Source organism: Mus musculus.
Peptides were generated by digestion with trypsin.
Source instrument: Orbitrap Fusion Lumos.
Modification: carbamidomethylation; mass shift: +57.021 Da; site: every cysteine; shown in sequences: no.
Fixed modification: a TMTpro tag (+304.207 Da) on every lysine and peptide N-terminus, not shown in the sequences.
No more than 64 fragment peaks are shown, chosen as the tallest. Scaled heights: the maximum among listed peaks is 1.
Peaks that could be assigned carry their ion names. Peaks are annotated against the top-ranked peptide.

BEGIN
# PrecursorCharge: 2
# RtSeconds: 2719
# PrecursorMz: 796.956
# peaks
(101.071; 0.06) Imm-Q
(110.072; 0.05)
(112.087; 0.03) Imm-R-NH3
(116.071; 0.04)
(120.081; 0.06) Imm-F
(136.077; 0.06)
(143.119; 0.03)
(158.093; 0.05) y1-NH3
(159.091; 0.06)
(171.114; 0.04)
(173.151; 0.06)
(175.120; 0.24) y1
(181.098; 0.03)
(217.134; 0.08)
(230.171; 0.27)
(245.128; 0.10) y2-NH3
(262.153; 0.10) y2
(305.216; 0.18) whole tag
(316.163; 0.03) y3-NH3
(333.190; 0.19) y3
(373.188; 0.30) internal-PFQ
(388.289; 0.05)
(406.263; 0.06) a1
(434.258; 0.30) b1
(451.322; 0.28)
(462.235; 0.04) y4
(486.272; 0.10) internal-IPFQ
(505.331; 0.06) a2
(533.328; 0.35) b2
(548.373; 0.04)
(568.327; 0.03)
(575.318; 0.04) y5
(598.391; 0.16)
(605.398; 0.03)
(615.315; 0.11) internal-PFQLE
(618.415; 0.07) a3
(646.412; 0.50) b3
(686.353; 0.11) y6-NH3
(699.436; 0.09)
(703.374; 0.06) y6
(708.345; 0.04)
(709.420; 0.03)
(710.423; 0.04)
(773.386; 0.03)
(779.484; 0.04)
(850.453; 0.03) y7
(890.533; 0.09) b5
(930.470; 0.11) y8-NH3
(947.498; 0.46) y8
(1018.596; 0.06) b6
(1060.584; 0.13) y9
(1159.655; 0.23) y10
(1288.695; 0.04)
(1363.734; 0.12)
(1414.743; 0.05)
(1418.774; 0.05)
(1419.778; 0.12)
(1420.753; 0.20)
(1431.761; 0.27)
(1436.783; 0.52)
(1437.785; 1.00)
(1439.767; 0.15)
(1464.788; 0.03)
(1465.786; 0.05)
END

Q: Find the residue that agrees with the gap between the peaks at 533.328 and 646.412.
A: The match is leucine or isoleucine (L/I): gap 113.084, residue mass 113.084.

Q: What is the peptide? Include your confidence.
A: EVIPFQLEASR
Probability: 99%

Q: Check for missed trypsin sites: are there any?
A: None present.

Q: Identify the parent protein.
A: Rabenosyn-5 (Rbsn, Q80Y56), residues 552 to 562.